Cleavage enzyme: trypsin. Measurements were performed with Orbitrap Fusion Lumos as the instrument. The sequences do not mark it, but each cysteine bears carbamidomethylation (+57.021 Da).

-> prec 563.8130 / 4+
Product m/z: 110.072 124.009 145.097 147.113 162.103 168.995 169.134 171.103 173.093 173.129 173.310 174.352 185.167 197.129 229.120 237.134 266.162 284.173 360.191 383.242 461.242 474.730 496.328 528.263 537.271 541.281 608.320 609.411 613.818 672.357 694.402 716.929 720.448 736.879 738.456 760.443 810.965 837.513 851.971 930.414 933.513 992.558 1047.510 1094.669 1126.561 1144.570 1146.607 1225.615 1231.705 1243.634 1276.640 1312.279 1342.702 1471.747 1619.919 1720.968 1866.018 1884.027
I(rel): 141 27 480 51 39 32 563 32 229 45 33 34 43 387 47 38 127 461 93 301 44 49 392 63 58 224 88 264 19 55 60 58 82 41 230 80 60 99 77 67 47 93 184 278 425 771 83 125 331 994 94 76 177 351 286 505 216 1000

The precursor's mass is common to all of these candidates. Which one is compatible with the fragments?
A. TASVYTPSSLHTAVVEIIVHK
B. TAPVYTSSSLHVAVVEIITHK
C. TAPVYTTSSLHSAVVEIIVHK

Best fit: C

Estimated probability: 99%
Fragment annotation: y1 +K (147.113), y2 +H (284.173), y3 +V (383.242), y4 +I (496.328), y5 +I (609.411), y6 +E (738.456), y7 +V (837.513), y10 +SAV (1094.669), y15 (1619.919), y16 +T (1720.968), y17 +Y (1884.027), b2 +TA (173.093), y2-H2O (266.162), y6-H2O (720.448), y16-H2O++ (851.971), y17-H2O (1866.018), y17-H2O++ (933.513), a2 (145.097), internal-PV-CO (169.134), internal-PV (197.129), internal-VE (229.120), internal-VH (237.134), internal-PVY (360.191), internal-PVYT (461.242), imm H (110.072)